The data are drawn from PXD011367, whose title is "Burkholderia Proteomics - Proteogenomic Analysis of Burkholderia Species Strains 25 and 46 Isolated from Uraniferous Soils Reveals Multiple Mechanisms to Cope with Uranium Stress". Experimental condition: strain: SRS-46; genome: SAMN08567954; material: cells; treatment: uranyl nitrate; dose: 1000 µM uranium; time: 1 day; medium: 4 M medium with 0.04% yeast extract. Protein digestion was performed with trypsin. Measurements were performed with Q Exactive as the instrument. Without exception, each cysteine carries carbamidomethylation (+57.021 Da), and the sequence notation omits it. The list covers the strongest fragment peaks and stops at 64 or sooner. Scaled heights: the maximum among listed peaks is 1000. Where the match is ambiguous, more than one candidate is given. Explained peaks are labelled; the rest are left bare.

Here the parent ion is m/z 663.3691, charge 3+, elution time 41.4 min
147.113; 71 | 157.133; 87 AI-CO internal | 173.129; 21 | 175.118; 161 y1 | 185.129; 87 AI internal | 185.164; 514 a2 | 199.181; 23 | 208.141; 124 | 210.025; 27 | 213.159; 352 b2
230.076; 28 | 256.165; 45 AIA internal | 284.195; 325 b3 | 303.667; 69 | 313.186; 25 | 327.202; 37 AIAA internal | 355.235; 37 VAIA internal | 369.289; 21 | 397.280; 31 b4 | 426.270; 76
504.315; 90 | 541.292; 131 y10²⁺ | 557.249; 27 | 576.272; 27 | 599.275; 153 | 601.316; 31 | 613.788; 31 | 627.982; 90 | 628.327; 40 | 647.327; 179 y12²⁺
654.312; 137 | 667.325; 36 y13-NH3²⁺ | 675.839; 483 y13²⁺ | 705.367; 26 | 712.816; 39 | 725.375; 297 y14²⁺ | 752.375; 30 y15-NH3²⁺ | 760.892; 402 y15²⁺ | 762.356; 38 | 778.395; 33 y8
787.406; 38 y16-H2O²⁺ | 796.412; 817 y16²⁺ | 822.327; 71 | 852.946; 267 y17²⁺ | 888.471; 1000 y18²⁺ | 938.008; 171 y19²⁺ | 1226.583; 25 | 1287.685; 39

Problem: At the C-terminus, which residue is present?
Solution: Arginine, R.

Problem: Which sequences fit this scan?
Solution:
* IVAIAAVGPDRFGTGSTSIR (0.99)

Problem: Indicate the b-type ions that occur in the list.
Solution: b2, b3 and b4.

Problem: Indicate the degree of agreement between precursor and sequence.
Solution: From the calculated m/z, 663.3690, an error of +0.2 ppm follows.

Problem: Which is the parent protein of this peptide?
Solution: Alpha-2-macroglobulin (WT26_26660, A0A1B4PZZ8, Burkholderia cepacia), residues 1337 to 1356 (other genes whose proteins hold it: 20).

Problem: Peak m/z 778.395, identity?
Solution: That peak, m/z 778.395, is y8: the last 8 residues (GTGSTSIR), charge 1+.